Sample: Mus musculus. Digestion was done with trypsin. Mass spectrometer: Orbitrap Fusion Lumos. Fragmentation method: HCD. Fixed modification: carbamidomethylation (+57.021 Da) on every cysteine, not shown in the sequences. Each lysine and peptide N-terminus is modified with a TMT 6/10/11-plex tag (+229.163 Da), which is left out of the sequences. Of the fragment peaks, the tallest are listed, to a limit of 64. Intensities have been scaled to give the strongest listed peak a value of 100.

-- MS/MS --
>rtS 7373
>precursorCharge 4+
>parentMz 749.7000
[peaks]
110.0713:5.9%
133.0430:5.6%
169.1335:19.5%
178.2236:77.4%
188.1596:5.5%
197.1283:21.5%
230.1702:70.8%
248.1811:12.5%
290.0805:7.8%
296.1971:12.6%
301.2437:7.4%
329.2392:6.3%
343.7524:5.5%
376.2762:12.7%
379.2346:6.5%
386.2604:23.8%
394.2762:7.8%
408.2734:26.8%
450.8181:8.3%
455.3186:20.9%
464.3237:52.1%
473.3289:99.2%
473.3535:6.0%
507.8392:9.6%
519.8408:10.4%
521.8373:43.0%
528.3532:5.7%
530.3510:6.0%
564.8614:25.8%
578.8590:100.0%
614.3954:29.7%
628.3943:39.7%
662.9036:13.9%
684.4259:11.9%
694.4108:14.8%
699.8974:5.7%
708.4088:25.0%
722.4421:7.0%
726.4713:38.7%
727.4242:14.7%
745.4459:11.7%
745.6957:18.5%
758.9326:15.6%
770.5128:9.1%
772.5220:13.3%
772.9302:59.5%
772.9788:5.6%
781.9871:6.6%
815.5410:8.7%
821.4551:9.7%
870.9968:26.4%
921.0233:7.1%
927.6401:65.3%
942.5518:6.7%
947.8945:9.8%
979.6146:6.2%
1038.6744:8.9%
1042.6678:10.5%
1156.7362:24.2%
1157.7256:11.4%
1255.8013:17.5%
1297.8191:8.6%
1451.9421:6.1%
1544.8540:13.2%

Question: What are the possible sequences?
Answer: VKELNNVCEPVVTQPKPK
Confidence: almost certain
Also possible: none in contention

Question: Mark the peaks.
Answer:
133.0430	immonium C(cam)
169.1335	internal-PV-CO
197.1283	internal-PV
230.1702	cleaved tag
290.0805	internal-CE
296.1971	internal-PVV
301.2437	a1
329.2392	b1
343.7524	b2++
376.2762	y1
408.2734	b3++
455.3186	y2-H2O
464.3237	y4++
473.3289	y2
519.8408	y5-NH3++
521.8373	b5++
528.3532	y5++
578.8590	b6++
628.3943	b7++
684.4259	internal-TQPK
699.8974	b8-NH3++
708.4088	b8++
726.4713	y9++
745.4459	precursor-NH3++++
745.6957	precursor-NH3++++ iso1
772.9302	b9++
781.9871	y10-H2O++
815.5410	b3
821.4551	b10++
870.9968	b11++
927.6401	y4
1038.6744	y5-NH3
1042.6678	b5
1451.9421	y9
1544.8540	b9

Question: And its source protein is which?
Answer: Heat shock protein 105 kDa (Hsph1, Q61699), residues 790 to 807.

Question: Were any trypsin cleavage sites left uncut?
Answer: 1 left uncut: after K2.